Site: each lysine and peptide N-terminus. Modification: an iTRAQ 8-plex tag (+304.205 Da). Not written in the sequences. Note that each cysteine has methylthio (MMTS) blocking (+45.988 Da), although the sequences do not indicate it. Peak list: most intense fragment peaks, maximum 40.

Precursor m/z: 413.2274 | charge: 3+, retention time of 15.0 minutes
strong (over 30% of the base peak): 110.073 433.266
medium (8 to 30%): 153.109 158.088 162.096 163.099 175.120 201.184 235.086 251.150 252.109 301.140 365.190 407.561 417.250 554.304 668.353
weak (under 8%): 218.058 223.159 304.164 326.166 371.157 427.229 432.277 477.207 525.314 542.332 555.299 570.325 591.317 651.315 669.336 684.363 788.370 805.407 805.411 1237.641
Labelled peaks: y1 +R at 175.12, y2 +E at 304.16, y3 +L at 417.25, y4 +H at 554.30, y5 +N at 668.35, y6 +H at 805.41, b1 +Q at 433.27, b2 +H at 570.33, b3 +N at 684.36, y5-17 at 651.32, y5-17^2 at 326.17, y6-17 at 788.37, a2 at 542.33, precursor-17^3 at 407.56, internal HL at 251.15, internal HN at 252.11, imm H at 110.07
Sequence: QHNHLER (confidence 0.99)
Precursor error: -2.1 ppm
Cleavages seen: 6 of 6
Source protein: Oxysterol-binding protein 1 (OSBP, P22059)
Position in protein: 314-320
Order taken from the database: none

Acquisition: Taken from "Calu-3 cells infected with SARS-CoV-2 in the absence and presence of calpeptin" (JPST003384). The material is from Homo sapiens. Sample conditions: strain: Calu-3; material: cells. Protease: trypsin. Measurements were performed with TripleTOF 5600 as the instrument.